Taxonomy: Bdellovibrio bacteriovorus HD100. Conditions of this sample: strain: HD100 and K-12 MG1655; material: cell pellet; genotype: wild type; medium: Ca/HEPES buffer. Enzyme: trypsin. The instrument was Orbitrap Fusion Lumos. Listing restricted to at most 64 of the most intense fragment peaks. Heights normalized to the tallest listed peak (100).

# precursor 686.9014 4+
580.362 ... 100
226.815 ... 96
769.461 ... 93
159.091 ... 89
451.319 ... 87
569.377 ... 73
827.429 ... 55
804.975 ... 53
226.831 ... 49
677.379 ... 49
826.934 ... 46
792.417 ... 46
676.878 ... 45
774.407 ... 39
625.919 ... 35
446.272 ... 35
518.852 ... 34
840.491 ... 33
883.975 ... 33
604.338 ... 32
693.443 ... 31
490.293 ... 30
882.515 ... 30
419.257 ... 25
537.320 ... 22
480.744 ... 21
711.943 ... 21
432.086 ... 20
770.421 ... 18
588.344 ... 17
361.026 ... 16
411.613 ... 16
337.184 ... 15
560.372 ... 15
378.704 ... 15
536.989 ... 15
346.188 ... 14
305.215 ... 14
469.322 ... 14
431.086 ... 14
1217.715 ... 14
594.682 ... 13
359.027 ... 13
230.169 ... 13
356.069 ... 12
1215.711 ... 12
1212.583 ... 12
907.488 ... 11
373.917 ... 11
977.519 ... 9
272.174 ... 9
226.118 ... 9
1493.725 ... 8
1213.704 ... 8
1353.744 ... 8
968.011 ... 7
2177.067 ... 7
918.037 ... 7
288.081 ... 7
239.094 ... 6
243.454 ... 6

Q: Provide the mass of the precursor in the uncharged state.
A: The m/z less the proton mass (1.00728), all multiplied by 4, is 2743.576 Da.

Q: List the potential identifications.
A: [TMTpro]-K[TMTpro]VTVTIGDDAATAAEIEK[TMTpro]
Reliability: 0.99

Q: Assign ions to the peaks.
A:
288.081  int. GDD
305.215  tag ion
451.319  y1
469.322  b3^2
518.852  b4^2
560.372  b5-18^2
569.377  b5^2
580.362  y2
625.919  b6^2
693.443  y3
711.943  b8^2
769.461  b9^2
804.975  b10^2
840.491  b11^2

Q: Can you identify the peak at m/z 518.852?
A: m/z 518.852 is assigned as b4^2, that is, the first 4 residues (KVTV), charge 2+.